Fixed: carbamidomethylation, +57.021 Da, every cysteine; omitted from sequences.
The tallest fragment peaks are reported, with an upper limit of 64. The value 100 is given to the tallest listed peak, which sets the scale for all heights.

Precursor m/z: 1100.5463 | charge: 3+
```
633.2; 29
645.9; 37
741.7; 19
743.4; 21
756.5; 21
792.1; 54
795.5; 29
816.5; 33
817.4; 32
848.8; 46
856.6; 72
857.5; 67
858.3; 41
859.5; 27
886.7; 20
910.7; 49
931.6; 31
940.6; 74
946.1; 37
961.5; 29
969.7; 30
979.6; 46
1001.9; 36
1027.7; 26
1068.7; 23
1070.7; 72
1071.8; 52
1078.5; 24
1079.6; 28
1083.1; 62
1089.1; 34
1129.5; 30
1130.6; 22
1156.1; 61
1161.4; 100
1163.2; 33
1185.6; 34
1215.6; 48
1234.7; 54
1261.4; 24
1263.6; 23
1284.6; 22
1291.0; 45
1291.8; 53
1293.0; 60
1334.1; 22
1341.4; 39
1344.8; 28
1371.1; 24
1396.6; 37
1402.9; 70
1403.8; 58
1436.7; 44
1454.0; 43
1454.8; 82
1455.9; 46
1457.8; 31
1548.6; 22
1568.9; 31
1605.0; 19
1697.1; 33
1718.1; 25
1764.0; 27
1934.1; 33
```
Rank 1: IIDELNNQQADAAWITTPLNVYYFTGYR[Label:13C(6)15N(4)] 90%
Formula: C145[13C]6H221N33[15N]4O46
Theoretical neutral mass: 3298.6174 Da
Backbone bonds with an ion: 9 of 27
Organism: Staphylococcus aureus
Observed mass: 3298.617 Da
Matched peaks: [(1161.4, "b21 2+"), (940.6, "b8"), (1402.9, "y11"), (1403.8, "y11 M+1"), (792.1, "b14 2+"), (848.8, "b15 2+"), (979.6, "y7"), (1396.6, "b13"), (816.5, "y6"), (795.5, "b7-NH3"), (961.5, "y7-H2O"), (1718.1, "y14"), (1078.5, "y8"), (1068.7, "b9"), (1605.0, "y13")]

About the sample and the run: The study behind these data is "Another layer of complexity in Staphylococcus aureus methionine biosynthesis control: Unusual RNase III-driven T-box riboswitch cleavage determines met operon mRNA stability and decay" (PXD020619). The analysed material came from Staphylococcus aureus subsp. aureus str. Newman. Sample conditions: strain: Newman; material: cells; medium: chemically defined medium without methionine; treatment: methionine addition after methionine deprivation; dose: 10 mM methionine. Digestion of the proteins employed trypsin. Fragment m/z values are accurate only to about 0.5.